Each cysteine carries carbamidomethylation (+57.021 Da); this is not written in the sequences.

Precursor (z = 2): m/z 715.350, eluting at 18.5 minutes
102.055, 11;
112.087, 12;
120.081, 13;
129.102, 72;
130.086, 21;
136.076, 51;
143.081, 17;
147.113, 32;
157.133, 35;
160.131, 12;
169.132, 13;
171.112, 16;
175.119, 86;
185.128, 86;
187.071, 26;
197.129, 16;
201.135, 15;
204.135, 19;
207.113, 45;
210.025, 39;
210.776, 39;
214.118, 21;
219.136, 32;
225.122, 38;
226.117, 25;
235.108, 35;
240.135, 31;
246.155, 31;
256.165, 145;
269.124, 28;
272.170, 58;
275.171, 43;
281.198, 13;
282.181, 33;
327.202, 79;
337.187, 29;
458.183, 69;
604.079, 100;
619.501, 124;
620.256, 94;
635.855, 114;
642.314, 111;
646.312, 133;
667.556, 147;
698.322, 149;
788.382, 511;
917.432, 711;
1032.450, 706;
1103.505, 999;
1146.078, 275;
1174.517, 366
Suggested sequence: ALAAADEAAAEAEAR 0.99
Modifications: none; Chemical formula: C58H96N18O24; Calculated mass: 1428.6845 Da; Matched intensity: 69%; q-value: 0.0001; Source protein: Uncharacterized protein (CHLRE_12g500400v5, A0A2K3D3B3); Location: 587-601; Species: Chlamydomonas reinhardtii; Neutral mass: 1428.685 Da
Identified fragments: {"102.055": "imm. E", "112.087": "imm. R-NH3", "143.081": "int. AA", "157.133": "a2+", "175.119": "y1+", "185.128": "b2+", "187.071": "int. AD", "214.118": "int. AAA", "246.155": "y2+", "256.165": "b3+", "327.202": "b4+", "642.314": "b7+", "646.312": "y6+", "788.382": "y8+", "917.432": "y9+", "1032.450": "y10+", "1103.505": "y11+", "1174.517": "y12+"}

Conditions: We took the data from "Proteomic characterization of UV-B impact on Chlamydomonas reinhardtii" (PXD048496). Organism: Chlamydomonas reinhardtii. Recorded for this sample: material: cells, membrane-enriched pellet; treatment: control (UV-B blocked); time: 16 h; medium: High Salt Medium. Proteins were proteolysed with trypsin. Instrument of acquisition: Q Exactive HF.